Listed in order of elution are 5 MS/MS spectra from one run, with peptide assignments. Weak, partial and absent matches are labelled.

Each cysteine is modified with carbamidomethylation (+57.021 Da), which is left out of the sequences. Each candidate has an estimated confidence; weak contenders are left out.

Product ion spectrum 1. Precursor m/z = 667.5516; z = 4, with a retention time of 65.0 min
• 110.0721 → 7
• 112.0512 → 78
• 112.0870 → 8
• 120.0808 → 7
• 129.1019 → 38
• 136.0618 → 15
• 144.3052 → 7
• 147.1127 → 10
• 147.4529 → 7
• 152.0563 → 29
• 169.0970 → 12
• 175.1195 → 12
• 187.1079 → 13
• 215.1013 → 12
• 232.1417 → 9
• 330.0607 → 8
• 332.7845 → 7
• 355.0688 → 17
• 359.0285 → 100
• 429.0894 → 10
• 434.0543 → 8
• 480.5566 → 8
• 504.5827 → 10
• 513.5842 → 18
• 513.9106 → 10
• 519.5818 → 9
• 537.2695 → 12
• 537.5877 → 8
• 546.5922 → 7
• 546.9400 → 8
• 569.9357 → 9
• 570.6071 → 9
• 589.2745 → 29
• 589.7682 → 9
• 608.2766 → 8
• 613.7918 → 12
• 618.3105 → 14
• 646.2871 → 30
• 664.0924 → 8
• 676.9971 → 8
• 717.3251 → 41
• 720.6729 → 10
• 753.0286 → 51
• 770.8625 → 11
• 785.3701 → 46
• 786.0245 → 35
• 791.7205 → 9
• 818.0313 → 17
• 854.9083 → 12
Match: VDPPMGEEGNHKRHS(ph)VVAGGGGGEGR picked at isotope +1 (35%) / VDPPMGEEGN(deam)HKRHS(ph)VVAGGGGGEGR (25%) / other (40%)
Fragment ions (first sequence): y9 717.3251 | y8 646.2871 | y7 589.2745 | y24^3 818.0313 | a2 187.1079 | b2 215.1013 | y1 175.1195 | y2 232.1417 | R-NH3 immonium 112.0870 | H immonium 110.0721

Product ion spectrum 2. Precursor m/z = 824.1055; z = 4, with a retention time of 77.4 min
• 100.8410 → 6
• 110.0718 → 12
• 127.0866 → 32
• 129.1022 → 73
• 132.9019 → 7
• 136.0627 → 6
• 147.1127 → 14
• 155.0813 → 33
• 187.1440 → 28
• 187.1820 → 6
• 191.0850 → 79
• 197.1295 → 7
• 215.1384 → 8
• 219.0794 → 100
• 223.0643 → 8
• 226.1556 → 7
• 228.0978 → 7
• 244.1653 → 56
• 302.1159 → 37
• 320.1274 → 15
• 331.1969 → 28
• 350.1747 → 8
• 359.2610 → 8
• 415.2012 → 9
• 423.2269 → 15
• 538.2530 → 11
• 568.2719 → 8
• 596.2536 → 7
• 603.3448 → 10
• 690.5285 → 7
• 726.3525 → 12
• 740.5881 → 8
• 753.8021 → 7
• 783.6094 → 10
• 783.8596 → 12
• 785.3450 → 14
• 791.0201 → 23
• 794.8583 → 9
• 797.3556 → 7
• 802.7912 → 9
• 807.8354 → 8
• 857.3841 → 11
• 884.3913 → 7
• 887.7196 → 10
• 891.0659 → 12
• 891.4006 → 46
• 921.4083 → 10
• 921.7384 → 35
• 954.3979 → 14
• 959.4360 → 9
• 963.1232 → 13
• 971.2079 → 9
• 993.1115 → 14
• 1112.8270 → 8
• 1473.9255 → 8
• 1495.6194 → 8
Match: M(ox)ATLTSGGEKPNKDLES(ph)CSDDDNQGSKSPK picked at isotope +1 (55%) / M(ox)ATLTSGGEKPNKDLESCS(ph)DDDNQGSKSPK picked at isotope +1 (25%) / M(ox)ATLTS(ph)GGEKPNKDLESCSDDDNQGSKSPK picked at isotope +1 (5%) / other (15%)
Fragment ions (first sequence): b2 219.0794 | a2 191.0850 | y1-H2O 129.1022 | y2 244.1653 | b3-H2O 302.1159 | b2-CH4SO 155.0813 | y3 331.1969 | TL-CO internal 187.1440 | b3 320.1274 | y8^2 423.2269 | y1 147.1127 | y10^2 538.2530 | y6 603.3448 | b4-H2O 415.2012 | y14^2 802.7912 | b18-H3PO4^2 959.4360 | TL internal 215.1384 | y14-H3PO4^2 753.8021 | y2-H2O 226.1556 | TL-H2O internal 197.1295

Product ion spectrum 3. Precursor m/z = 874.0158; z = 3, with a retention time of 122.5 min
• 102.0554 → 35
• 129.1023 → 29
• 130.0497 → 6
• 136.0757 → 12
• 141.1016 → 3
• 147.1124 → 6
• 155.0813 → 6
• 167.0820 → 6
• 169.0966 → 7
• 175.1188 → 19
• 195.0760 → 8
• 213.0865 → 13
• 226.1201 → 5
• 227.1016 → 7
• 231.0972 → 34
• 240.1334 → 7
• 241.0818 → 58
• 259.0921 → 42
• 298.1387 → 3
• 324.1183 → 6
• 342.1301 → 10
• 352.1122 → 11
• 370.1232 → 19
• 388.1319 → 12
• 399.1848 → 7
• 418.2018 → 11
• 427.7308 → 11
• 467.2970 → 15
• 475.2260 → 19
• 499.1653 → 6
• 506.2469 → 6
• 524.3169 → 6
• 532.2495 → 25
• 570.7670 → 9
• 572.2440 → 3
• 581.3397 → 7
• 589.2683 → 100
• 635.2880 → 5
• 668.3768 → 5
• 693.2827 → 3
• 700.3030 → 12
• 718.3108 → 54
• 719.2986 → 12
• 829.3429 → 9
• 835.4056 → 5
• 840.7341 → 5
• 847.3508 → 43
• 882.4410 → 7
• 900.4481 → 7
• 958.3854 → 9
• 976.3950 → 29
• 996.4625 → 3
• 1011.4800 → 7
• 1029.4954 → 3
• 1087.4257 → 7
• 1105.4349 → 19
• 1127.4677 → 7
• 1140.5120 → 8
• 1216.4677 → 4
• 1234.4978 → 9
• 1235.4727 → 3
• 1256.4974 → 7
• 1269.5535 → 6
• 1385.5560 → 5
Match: KAGPLGGSS(ph)YEEEEEEEEGGGGGER picked at isotope +1 (85%) / KAGPLGGS(ph)SYEEEEEEEEGGGGGER picked at isotope +1 (10%)
Intensity explained: 76%
Fragment ions (first sequence): y7 589.2683 | EE-H2O internal 241.0818 | y8 718.3108 | y9 847.3508 | EE internal 259.0921 | E immonium 102.0554 | EE-CO internal 231.0972 | y10 976.3950 | y6 532.2495 | y1 175.1188 | y11 1105.4349 | y5 475.2260 | EEE-H2O internal 370.1232 | b5 467.2970 | Y immonium 136.0757 | EEE internal 388.1319 | y8-H2O 700.3030 | y4 418.2018 | y12 1234.4978 | y10-H2O 958.3854 | y9-H2O 829.3429 | b11 1127.4677 | b4-NH3^2 169.0966 | y11-H2O 1087.4257 | b7 581.3397 | b10-H3PO4 900.4481 | b3-NH3 240.1334 | GP internal 155.0813 | b6 524.3169 | b13 1385.5560 | b8 668.3768 | AGP internal 226.1201 | y12-H2O 1216.4677 | b11-H3PO4 1029.4954 | y7-NH3 572.2440 | b13^2 693.2827

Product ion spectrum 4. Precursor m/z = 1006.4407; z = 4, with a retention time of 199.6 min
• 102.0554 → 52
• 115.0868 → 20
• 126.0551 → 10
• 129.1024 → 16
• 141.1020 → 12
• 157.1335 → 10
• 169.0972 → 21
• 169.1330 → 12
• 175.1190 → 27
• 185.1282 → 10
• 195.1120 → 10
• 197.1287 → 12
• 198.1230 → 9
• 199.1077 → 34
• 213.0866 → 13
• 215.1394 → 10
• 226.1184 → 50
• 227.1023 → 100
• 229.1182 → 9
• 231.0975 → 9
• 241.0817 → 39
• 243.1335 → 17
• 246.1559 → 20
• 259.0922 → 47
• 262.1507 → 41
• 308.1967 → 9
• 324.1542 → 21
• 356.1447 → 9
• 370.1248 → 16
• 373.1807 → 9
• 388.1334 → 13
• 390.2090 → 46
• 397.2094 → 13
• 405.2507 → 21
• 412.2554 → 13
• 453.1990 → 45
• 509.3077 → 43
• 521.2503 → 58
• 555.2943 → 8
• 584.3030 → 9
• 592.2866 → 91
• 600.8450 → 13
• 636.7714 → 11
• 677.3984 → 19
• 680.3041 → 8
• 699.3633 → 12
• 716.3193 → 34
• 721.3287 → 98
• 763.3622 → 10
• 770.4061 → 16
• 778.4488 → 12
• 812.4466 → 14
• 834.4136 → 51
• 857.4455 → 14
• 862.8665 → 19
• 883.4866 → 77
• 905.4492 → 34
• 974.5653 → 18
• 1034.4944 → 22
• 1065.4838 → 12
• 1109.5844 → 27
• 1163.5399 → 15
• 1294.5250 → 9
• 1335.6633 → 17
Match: APSKVTDALPEPEPPGAMAAS(ph)EDEEEEEEALEAMQSR picked at isotope +2 (90%)
Intensity explained: 74%
Fragment ions: PE internal 227.1023 | y6 721.3287 | y5 592.2866 | b9 883.4866 | y4 521.2503 | E immonium 102.0554 | y7 834.4136 | PGA internal 226.1184 | EE internal 259.0922 | y3 390.2090 | PEPE internal 453.1990 | y2 262.1507 | EE-H2O internal 241.0817 | PE-CO internal 199.1077 | y8 905.4492 | y1 175.1190 | b11 1109.5844 | y9 1034.4944 | PEP internal 324.1542 | b2 169.0972 | LE internal 243.1335 | b8 770.4061 | EEE-H2O internal 370.1248 | y10 1163.5399 | EEE internal 388.1334 | DALP internal 397.2094 | PSKV internal 412.2554 | b7 699.3633 | a2 141.1020 | LE-CO internal 215.1394 | AL-CO internal 157.1335 | PP internal 195.1120 | AL internal 185.1282 | y3-NH3 373.1807 | EPE internal 356.1447 | EE-CO internal 231.0975 | b11^2 555.2943

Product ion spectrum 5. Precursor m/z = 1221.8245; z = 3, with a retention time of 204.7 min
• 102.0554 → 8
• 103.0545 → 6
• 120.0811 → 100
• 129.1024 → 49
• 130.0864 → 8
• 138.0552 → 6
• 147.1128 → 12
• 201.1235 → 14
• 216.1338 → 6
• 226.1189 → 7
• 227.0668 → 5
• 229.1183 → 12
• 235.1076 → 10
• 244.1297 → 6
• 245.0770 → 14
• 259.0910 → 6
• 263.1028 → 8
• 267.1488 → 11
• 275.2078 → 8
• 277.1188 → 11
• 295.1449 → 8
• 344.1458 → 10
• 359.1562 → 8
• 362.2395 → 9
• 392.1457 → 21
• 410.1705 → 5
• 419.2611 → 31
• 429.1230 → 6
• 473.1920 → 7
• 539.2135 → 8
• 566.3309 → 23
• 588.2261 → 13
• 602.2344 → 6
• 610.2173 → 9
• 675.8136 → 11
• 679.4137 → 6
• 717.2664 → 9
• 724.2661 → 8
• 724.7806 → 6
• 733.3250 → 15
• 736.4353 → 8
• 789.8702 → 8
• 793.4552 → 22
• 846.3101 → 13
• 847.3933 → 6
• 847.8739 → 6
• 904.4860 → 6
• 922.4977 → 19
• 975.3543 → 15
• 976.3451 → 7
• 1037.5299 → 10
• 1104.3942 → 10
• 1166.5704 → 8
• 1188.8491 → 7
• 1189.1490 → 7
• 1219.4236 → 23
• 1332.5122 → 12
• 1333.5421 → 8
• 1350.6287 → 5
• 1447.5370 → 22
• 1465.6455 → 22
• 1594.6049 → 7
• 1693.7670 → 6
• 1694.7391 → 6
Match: KDDNDEEEEDIDFFEDIDS(ph)DEDEGGLFGSKK picked at isotope +2 (99%)
Intensity explained: 89%
Fragment ions: F immonium 120.0811 | y1-H2O 129.1024 | y4 419.2611 | b10 1219.4236 | y5 566.3309 | y14-H3PO4 1465.6455 | b12 1447.5370 | y8 793.4552 | FED internal 392.1457 | y9 922.4977 | y14-H3PO4^2 733.3250 | b8 975.3543 | DI-CO internal 201.1235 | DE internal 245.0770 | b5 588.2261 | b7 846.3101 | y1 147.1128 | DI internal 229.1183 | b11 1332.5122 | FF-CO internal 267.1488 | FE internal 277.1188 | y13-H3PO4^2 675.8136 | y10 1037.5299 | DF-CO internal 235.1076 | b9 1104.3942 | DID internal 344.1458 | b6 717.2664 | y3 362.2395 | b10^2 610.2173 | E immonium 102.0554 | DFFE internal 539.2135 | DF internal 263.1028 | y1-NH3 130.0864 | FF internal 295.1449 | y7 736.4353 | y2 275.2078 | y15-H3PO4^2 789.8702 | b12^2 724.2661 | b3 359.1562 | y11 1166.5704 | b2-H2O 226.1189 | b13 1594.6049 | y9-H2O 904.4860 | y6 679.4137 | y16-H3PO4 1693.7670 | b2 244.1297 | EE internal 259.0910 | a2 216.1338 | DFF internal 410.1705 | DE-H2O internal 227.0668 | y13-H3PO4 1350.6287

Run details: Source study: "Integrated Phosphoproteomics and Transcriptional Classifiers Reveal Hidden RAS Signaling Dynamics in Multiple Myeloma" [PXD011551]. Taxonomy: Homo sapiens. Experimental condition: health: multiple myeloma; strain: AMO-1; extract: phosphopeptide enrichment (Fe3+-IMAC). Cleavage enzyme: trypsin. MS/MS on Q Exactive Plus, fragmentation by HCD.